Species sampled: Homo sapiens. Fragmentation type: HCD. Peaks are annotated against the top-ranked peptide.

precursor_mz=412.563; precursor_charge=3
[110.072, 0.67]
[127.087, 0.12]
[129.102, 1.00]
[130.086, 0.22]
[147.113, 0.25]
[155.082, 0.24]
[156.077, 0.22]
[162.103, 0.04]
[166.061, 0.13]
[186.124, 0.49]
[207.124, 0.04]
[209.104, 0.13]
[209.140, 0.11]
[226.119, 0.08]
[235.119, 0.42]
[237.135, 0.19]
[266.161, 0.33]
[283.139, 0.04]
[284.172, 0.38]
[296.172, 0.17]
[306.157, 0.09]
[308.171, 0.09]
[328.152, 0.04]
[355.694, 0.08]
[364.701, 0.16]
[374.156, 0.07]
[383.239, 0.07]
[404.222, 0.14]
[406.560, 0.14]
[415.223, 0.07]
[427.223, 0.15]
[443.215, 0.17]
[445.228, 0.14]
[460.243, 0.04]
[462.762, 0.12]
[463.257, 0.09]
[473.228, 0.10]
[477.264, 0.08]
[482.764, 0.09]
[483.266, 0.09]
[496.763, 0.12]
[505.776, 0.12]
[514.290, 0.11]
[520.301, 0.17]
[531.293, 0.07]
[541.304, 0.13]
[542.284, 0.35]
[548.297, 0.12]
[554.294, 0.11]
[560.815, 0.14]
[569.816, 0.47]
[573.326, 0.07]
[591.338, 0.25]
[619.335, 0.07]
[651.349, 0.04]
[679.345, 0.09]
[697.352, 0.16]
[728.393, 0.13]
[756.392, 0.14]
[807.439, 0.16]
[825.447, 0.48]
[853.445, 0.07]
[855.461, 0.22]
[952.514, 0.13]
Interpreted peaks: 129.102 (y1-H2O); 110.072 (immonium H); 186.124 (internal GK); 825.447 (y7); 569.816 (y11++); 235.119 (internal PH); 284.172 (y2); 542.284 (internal PHAHV); 266.161 (y2-H2O); 591.338 (y5); 147.113 (y1); 155.082 (b2); 130.086 (y1-NH3); 237.135 (internal HV); 443.215 (internal PHAH); 296.172 (y5++); 520.301 (y4); 364.701 (y6++); 427.223 (b9++); 445.228 (internal HAHV); 406.560 (precursor-H2O+++); 728.393 (y6); 952.514 (b10); 209.104 (internal HA); 541.304 (y10++); 127.087 (a2); 209.140 (internal HV-CO); 679.345 (internal PHAHVH); 308.171 (internal AHV); 306.157 (internal PHA); 226.119 (b3); 853.445 (b9); 383.239 (y3); 207.124 (internal PH-CO); 283.139 (b4)
Peptide candidates:
1. PGAGKPHAHVHK (99%)
Calculated mass: 1234.6683 Da
Matched intensity: 73%
Bond coverage: 11 of 11
From protein: Inositol polyphosphate-5-phosphatase A (INPP5A, Q14642)
Species: Homo sapiens
Observed mass: 1234.667 Da